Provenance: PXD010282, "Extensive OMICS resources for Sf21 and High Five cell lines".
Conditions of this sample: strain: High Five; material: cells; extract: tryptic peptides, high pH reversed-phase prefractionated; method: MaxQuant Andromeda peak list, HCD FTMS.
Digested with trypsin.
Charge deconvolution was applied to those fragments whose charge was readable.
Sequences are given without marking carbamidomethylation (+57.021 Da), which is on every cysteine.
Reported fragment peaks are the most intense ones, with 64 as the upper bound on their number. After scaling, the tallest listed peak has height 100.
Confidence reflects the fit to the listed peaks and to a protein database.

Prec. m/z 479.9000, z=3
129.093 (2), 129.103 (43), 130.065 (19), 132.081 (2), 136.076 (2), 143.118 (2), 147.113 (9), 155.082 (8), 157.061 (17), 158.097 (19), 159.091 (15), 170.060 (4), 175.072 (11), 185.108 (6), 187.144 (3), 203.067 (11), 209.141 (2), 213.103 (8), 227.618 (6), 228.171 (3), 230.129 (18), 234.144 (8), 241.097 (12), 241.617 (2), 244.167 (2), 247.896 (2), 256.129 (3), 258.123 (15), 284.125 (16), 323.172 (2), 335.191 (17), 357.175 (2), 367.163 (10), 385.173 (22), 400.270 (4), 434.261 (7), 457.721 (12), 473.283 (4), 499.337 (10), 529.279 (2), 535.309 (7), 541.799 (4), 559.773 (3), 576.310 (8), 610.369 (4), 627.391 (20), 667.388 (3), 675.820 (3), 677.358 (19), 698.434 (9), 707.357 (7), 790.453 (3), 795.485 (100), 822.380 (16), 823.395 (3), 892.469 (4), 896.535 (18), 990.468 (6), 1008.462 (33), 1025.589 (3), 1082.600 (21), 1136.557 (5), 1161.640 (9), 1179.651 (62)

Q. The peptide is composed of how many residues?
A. It has 13 residues.

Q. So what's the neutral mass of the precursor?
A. Taking the proton mass 1.00728 off the m/z and then multiplying by 3 gives 1436.678 Da.

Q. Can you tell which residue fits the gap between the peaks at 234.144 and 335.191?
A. Taking the difference yields 101.047, in agreement with threonine (T), residue mass 101.048.

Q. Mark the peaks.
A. y1 (147.113), y2 (234.144), y3 (335.191), y4 (434.261), y5 (535.309), y7 (707.357), y8 (822.380), y9 (1008.462), y10 (1136.557), b2 (203.067), y1-H2O (129.103), y10-H2O++ (559.773), b3-H2O (284.125), a2 (175.072), internal DVKW (529.279), imm. W (159.091)

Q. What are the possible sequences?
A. SDVKWN[+0.9840]GDTVTSK
Certainty: confident, 99%

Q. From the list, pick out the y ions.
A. y1, y2, y3, y4, y5, y7, y8, y9 and y10.